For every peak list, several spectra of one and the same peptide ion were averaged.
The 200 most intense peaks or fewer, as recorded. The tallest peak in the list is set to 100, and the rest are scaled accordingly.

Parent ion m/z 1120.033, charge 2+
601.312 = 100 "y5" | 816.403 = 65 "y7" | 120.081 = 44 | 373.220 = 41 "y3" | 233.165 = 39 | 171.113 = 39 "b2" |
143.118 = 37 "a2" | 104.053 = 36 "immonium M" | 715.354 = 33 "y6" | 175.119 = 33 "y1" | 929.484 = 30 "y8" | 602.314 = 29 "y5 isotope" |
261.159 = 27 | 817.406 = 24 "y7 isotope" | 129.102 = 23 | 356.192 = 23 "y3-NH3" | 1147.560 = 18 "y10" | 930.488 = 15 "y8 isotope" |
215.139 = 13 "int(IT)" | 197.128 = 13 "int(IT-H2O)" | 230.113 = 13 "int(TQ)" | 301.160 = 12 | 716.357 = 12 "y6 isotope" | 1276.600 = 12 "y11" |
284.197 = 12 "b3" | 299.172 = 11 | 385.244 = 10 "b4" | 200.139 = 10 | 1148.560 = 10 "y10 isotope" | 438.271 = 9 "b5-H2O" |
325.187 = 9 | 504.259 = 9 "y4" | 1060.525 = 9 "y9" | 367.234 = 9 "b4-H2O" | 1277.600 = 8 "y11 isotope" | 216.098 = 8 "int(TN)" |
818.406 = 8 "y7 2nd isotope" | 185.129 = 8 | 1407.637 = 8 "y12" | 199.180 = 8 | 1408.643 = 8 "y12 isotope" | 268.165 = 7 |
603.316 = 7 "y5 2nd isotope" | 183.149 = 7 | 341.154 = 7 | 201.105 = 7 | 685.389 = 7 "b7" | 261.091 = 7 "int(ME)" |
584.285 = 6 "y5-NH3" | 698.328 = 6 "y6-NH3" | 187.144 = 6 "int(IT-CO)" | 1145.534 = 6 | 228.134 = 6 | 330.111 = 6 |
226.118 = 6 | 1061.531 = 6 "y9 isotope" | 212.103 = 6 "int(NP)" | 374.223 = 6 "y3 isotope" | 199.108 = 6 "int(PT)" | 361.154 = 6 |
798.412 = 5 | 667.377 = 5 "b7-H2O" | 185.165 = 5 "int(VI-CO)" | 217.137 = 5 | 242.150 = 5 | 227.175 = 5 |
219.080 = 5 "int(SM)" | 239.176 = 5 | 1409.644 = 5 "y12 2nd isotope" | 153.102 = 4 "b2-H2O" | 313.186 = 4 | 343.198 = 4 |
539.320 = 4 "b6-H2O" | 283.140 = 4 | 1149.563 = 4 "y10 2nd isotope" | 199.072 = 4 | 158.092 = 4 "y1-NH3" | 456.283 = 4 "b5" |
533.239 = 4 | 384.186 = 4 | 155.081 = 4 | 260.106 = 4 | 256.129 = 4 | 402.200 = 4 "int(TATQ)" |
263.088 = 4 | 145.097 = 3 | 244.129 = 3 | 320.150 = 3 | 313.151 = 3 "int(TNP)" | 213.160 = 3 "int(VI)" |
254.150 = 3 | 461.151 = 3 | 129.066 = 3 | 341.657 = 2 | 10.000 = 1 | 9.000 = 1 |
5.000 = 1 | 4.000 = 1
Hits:
1. AVITATQM[+15.9949]MESMITNPMPTR (prob. 90%)
2. AVITATQMM[+15.9949]ESMITNPMPTR (prob. 5%)
Modified residues: oxidation on M8
Elemental formula: C92H159N25O31S4
Theoretical neutral mass: 2238.0517 Da
Bond coverage: 16 of 19
Order not shown by the fragments: A1-V2, T6-Q7, P18-T19

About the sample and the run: Biological source: Escherichia coli. The method of fragmentation was HCD.